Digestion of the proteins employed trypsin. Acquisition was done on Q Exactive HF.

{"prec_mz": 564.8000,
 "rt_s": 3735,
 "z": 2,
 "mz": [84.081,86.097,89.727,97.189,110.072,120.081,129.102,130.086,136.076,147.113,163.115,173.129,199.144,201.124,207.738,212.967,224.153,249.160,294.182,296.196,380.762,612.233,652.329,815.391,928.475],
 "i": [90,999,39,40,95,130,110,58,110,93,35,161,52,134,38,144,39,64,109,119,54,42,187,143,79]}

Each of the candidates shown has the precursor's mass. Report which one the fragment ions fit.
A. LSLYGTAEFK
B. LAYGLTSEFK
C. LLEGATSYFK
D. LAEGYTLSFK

A
The matched b and y ions number 6 for A, 2 for B, 2 for C and 2 for D.

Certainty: high
Fragment ions:
| m/z | ion |
|---|---|
| 84.081 | imm(K-NH3) |
| 86.097 | imm(L/I) |
| 120.081 | imm(F) |
| 129.102 | y1-H2O |
| 130.086 | y1-NH3 |
| 136.076 | imm(Y) |
| 147.113 | y1 |
| 173.129 | a2 |
| 201.124 | b2 |
| 294.182 | y2 |
| 296.196 | b3-H2O |
| 652.329 | y6 |
| 815.391 | y7 |
| 928.475 | y8 |